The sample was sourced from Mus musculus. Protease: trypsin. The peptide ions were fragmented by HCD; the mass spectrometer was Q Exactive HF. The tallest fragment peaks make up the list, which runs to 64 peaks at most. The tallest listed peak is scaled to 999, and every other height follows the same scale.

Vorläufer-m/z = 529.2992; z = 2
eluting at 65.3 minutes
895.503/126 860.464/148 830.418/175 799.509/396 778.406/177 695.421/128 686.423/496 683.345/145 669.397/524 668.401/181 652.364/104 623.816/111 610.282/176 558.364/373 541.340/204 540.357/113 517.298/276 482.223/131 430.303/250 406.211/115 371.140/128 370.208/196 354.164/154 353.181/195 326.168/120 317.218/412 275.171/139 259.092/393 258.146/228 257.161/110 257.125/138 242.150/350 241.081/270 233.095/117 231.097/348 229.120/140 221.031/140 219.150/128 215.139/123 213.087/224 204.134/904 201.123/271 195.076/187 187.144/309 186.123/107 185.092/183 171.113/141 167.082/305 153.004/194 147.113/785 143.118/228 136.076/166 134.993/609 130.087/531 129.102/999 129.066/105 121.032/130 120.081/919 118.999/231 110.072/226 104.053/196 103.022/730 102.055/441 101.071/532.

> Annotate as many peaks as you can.
129.102 [y1-H2O] | 204.134 [y2] | 147.113 [y1] | 101.071 [Q immonium] | 130.087 [y1-NH3] | 669.397 [y6-NH3] | 686.423 [y6] | 102.055 [a1] | 317.218 [y3] | 799.509 [y7] | 259.092 [b2] | 558.364 [y5] | 231.097 [a2] | 241.081 [b2-H2O] | 430.303 [y4] | 541.340 [y5-NH3] | 370.208 [internal IQQ] | 610.282 [b5-H2O] | 354.164 [b3-H2O] | 482.223 [b4-H2O] | 186.123 [y2-H2O]

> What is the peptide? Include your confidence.
1. EEIQQLLGK (near certain, 99%)

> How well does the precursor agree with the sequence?
The m/z should be 529.2980 in theory, so the error is +2.2 ppm.